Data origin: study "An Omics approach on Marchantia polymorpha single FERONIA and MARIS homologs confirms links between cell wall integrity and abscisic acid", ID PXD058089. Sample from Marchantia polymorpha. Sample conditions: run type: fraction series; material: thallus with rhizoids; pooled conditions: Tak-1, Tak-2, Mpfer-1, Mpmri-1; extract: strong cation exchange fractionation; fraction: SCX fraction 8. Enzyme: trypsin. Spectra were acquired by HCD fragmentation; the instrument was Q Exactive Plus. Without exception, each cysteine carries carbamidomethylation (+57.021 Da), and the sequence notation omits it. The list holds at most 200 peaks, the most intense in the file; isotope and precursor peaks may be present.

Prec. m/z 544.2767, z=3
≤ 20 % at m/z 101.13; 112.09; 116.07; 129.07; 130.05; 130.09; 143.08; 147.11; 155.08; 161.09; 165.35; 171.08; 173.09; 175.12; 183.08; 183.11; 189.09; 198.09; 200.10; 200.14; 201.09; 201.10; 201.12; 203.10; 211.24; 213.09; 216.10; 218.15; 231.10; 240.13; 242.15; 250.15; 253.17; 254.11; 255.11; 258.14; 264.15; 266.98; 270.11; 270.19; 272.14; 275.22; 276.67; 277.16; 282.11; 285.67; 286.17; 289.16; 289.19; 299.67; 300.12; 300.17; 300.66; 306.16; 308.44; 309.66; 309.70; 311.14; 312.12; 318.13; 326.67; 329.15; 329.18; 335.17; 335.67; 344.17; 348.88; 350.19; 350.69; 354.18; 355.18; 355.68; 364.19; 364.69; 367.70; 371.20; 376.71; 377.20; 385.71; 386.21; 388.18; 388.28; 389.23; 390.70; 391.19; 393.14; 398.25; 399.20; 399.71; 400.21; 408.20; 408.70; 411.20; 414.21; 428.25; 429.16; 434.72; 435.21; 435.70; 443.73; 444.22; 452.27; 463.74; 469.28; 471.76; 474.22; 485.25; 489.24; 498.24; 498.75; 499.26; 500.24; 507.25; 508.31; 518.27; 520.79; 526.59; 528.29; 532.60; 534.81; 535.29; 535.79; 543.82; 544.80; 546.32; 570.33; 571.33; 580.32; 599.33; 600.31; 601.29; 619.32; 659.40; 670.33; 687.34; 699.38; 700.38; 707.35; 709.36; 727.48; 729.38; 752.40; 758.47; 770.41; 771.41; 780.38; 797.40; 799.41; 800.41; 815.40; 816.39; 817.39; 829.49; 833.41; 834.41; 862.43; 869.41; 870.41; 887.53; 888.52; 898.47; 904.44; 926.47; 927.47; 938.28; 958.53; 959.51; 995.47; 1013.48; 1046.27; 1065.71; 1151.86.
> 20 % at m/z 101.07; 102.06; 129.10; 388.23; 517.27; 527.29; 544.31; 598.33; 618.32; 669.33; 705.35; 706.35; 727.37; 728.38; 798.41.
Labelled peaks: 101.07 Q immonium, 102.06 E immonium, 112.09 R-NH3 immonium, 161.09 internal ST-CO, 171.08 internal ST-H2O, 173.09 internal EA-CO, 175.12 y1, 183.08 internal EA-H2O, 189.09 internal ST, 198.09 internal QS-H2O, 200.10 internal AQ, 201.09 internal EA, 201.10 internal AQ isotope, 203.10 internal TE-CO, 213.09 internal TE-H2O, 216.10 internal QS, 231.10 internal TE, 253.17 b2-NH3, 264.15 b4++, 270.19 b2, 272.14 y2-NH3, 289.16 y2, 299.67 b5++, 300.12 internal STE-H2O, 300.17 b5++ isotope, 300.66 y5-H2O++, 309.66 y5++, 311.14 internal QEA-H2O, 318.13 internal STE, 329.15 internal QEA, 344.17 y6-H2O++, 355.18 b6-H2O++, 355.68 b6-H2O++ isotope, 364.19 b6++, 364.69 b6++ isotope, 371.20 y3-NH3, 388.18 internal AQST, 388.23 y3, 389.23 y3 isotope, 390.70 b7-H2O++, 391.19 b7-NH3++, 398.25 b3, 399.71 b7++, 400.21 b7++ isotope, 408.20 y7-H2O++, 408.70 y7-H2O++ isotope, 414.21 internal RQE, 444.22 y8-NH3++, 463.74 b8++, 485.25 internal RQEA, 498.24 b9-H2O++, 499.26 y4-H2O, 500.24 y4-NH3, 507.25 b9++, 517.27 y4, 518.27 y4 isotope, 527.29 b4, 528.29 b4 isotope, 570.33 a5, 571.33 a5 isotope, 580.32 b5-H2O, 598.33 b5, 599.33 b5 isotope, 600.31 y5-H2O, 601.29 y5-NH3, 618.32 y5, 619.32 y5 isotope, 687.34 y6-H2O, 699.38 a6, 700.38 a6 isotope, 705.35 y6, 706.35 y6 isotope, 707.35 y6 2nd isotope, 709.36 b6-H2O, 727.37 b6, 728.38 b6 isotope, 729.38 b6 2nd isotope, 770.41 a7, 771.41 a7 isotope, 798.41 b7, 799.41 b7 isotope, 800.41 b7 2nd isotope, 815.40 y7-H2O, 816.39 y7-NH3, 817.39 y7-NH3 isotope, 833.41 y7, 834.41 y7 isotope, 898.47 a8, 904.44 y8, 926.47 b8, 927.47 b8 isotope
Call: LRQEAEAQSTEVNR
Assignment confidence: 99%
Mods: none; Elemental formula: C65H111N23O26; Theoretical neutral mass: 1629.8071 Da; Error: +0.7 ppm; Share of listed intensity explained: 74%; Observed mass: 1629.808 Da